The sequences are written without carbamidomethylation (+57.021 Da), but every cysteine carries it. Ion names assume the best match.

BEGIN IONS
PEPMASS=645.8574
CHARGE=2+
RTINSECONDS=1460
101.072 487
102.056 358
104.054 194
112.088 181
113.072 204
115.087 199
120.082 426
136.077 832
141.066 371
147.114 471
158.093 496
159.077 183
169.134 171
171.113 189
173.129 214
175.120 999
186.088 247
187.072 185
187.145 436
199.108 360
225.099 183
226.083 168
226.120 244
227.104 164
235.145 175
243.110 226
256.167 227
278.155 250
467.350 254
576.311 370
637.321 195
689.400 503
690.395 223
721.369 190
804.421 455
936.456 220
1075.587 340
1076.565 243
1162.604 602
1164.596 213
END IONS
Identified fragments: 175.120 = y1, 576.311 = y5, 689.400 = y6, 804.421 = y7, 1075.587 = y10, 1162.604 = y11, 158.093 = y1-NH3, 199.108 = b2-NH3, 112.088 = R-NH3 immonium
Putative peptide: KSGTIDLSISNR 0.99
Formula: C53H95N17O20
Calculated monoisotopic mass: 1289.6939 Da
Share of listed intensity explained: 34%
Cleavages seen: 6 of 11
Residues the ladder does not order: G3-I5, S8-N11

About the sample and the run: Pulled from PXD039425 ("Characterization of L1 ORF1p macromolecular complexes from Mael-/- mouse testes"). Taxonomy: Mus musculus. The sample: strain: C57BL/6; material: testis extract; genotype: Mael knockout; time: 3 months of age; treatment: anti-ORF1p immunoprecipitation; rnase treatment: none. The proteins were cleaved with trypsin. Spectra from Q Exactive, fragmentation method HCD.